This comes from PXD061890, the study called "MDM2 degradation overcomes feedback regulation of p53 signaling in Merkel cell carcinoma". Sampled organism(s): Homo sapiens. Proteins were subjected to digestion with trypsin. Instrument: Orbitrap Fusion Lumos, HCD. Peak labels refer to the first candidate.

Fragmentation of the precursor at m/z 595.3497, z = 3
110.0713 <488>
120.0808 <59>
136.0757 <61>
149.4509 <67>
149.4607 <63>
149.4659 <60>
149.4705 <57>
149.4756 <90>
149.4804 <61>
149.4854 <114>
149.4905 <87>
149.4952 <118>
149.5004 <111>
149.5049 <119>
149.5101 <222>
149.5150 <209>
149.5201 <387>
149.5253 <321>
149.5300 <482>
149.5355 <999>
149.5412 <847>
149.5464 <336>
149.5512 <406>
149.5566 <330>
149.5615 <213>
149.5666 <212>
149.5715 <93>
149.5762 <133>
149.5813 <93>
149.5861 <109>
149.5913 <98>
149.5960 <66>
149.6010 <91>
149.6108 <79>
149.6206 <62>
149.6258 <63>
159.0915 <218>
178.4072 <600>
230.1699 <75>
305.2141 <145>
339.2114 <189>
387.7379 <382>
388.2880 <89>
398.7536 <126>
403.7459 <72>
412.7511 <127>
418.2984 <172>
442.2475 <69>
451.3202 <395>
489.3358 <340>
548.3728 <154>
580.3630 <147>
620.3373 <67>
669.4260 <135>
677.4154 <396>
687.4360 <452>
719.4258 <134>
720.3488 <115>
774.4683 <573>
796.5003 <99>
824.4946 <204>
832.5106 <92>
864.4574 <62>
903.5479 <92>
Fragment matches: {"774.47": "y4", "110.07": "immonium H", "687.44": "b4", "677.42": "y3", "451.32": "y1", "387.74": "y4++", "489.34": "b2", "159.09": "immonium W", "824.49": "b5", "339.21": "y3++", "418.30": "b1", "580.36": "y2", "305.21": "cleaved tag", "669.43": "b4-H2O", "412.75": "b5++", "796.50": "a5", "403.75": "b5-H2O++"}
Best hit: (+304.21)-LAPTHWPPEK(+304.21)
Chance of being right: 99%
Modified residues: a TMTpro tag on the N-terminus and a TMTpro tag on K10 | Chemical formula: C72[13C]14H132N16[15N]4O20 | Calculated mass: 1783.0278 Da | Precursor mass error: -0.3 ppm | Share of listed intensity explained: 35% | Protein: GDP-fucose protein O-fucosyltransferase 1 (POFUT1, Q9H488) | Species: Homo sapiens | Precursor neutral mass: 1783.027 Da